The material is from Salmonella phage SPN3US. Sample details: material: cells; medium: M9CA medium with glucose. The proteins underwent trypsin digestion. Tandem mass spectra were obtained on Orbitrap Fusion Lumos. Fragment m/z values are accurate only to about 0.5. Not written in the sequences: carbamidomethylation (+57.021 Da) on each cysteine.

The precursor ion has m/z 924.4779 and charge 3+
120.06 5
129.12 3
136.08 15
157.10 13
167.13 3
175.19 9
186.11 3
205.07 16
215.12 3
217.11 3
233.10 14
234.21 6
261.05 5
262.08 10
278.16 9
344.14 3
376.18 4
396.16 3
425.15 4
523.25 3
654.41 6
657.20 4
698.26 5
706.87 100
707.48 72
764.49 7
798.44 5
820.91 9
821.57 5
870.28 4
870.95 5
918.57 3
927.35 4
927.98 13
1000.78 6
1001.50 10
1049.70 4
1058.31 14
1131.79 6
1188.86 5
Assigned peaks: y1 +R (175.19) | y7 (798.44) | y12++ (706.87) | y13++ +D (764.49) | y14++ +L (820.91) | y16++ +NV (927.98) | y17++ +F (1001.50) | y18++ +N (1058.31) | y19++ +F (1131.79) | y20++ +N (1188.86) | b2 +TM (233.10) | b3 +Y (396.16) | b5 +NF (657.20) | y1-H2O (157.10) | y2-NH3 (344.14) | b2-H2O (215.12) | a2 (205.07) | immonium F (120.06) | immonium Y (136.08)
Putative peptide: TMYNFNFNVLDPYVVRPVAVAWR (prob. 0.99)
Modifications: none; Share of listed intensity explained: 60%; Cleavages seen: 11 of 22; Residues whose order the peaks leave open: T1-M2, N8-V9, P12-R16, P17-W22